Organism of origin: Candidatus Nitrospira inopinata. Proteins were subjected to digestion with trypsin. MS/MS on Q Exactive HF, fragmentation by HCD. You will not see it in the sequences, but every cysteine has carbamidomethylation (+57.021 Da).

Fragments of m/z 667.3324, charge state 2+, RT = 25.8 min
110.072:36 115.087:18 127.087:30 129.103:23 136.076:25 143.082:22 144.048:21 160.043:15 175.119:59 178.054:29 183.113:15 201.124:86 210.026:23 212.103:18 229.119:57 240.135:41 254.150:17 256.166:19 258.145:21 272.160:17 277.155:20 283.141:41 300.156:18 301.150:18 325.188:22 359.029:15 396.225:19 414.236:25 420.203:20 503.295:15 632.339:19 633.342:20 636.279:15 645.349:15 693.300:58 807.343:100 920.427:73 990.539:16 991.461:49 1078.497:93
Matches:
1) AAISALNGSEMGGR 99%
Modifications: none
Explained intensity: 57%
Protein match: Putative RNA-binding protein RbpB (rbpB, A0A0S4KUV4)
Location: 59-72
Taxon: Candidatus Nitrospira
Measured neutral mass: 1332.650 Da
Peptide ends: one end was not made by the enzyme
Labelled peaks:
175.119  y1 +R
420.203  y4 +MGG
636.279  y6 +SE
693.300  y7 +G
807.343  y8 +N
920.427  y9 +L
991.461  y10 +A
1078.497  y11 +S
143.082  b2 +AA
256.166  b3 +I
414.236  b5 +SA
325.188  b4-H2O
396.225  b5-H2O
115.087  a2
183.113  int IS-H2O
201.124  int IS
254.150  int AIS-H2O
272.160  int AIS